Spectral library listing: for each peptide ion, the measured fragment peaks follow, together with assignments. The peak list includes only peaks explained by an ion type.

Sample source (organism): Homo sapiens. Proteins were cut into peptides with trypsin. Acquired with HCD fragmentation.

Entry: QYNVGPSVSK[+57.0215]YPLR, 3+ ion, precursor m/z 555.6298
1160.6522 <12> = y10
1103.6252 <10> = y9
1006.5641 <17> = y8
919.5377 <13> = y7
820.4682 <58> = y6
733.4330 <16> = y5
728.3339 <9> = b7-H2O
687.3817 <10> = y12^2+
630.3600 <14> = y11^2+
580.8250 <100> = y10^2+
552.3145 <48> = y9^2+
549.6285 <47> = prec-H2O^3+
548.3197 <36> = y4
544.2473 <12> = b5-H2O
460.2738 <7> = y7^2+
410.7392 <12> = y6^2+
389.1450 <55> = b3-NH3
385.2557 <35> = y3
292.1284 <9> = b2
284.1601 <31> = int PSV
275.1013 <15> = b2-NH3
274.1191 <12> = b2-H2O
264.1342 <24> = a2
242.1137 <7> = int GPS
175.1187 <23> = y1
136.0757 <23> = Y immonium
Posterior probability: 90%